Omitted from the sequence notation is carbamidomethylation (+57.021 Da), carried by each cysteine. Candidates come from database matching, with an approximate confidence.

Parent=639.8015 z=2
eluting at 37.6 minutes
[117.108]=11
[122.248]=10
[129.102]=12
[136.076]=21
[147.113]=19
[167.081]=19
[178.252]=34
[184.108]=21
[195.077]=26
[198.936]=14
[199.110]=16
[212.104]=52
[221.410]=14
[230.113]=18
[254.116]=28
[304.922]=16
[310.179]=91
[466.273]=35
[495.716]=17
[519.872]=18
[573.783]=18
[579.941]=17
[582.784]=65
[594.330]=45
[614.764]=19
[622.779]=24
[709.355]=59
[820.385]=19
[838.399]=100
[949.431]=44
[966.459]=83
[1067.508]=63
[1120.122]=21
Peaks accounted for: 147.11 = y1 | 310.18 = y2 | 466.27 = y4 | 594.33 = y5 | 709.36 = y6 | 838.40 = y7 | 966.46 = y8 | 1067.51 = y9 | 582.78 = y10²⁺ | 212.10 = b2 | 129.10 = y1-H2O | 820.39 = y7-H2O | 949.43 = y8-NH3 | 573.78 = y10-H2O²⁺ | 195.08 = b2-NH3 | 184.11 = a2 | 199.11 = PT internal | 136.08 = imm Y
First choice: NPTQEDQGVYK - secure, 99%
Modifications: none
Share of listed intensity explained: 74%
Backbone bonds with an ion: 9 of 10
Protein: Ig-like domain-containing protein (oig-2, Q9XWM1)
Residues: 68-78
Protein's organism: Caenorhabditis elegans
Measured neutral mass: 1277.588 Da
Residues the ladder does not order: G8-V9

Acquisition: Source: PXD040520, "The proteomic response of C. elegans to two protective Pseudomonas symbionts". Organism: Caenorhabditis elegans. The study asks how two protective Pseudomonas isolates from the natural C. elegans microbiota change the host proteome. Wild-type worms were raised on peptone-free medium plates with lawns of P. lurida MYb11, P. fluorescens MYb115 or the control E. coli OP50, and were harvested as young adults, with four biological replicates per diet. Experimental condition: material: whole body; genotype: wild type; treatment: Pseudomonas lurida MYb11; time: 12 h post L4 (young adult); medium: peptone-free medium plates. The peptides come from proteins digested with trypsin. Fragmentation: HCD; instrument: Orbitrap Fusion Lumos.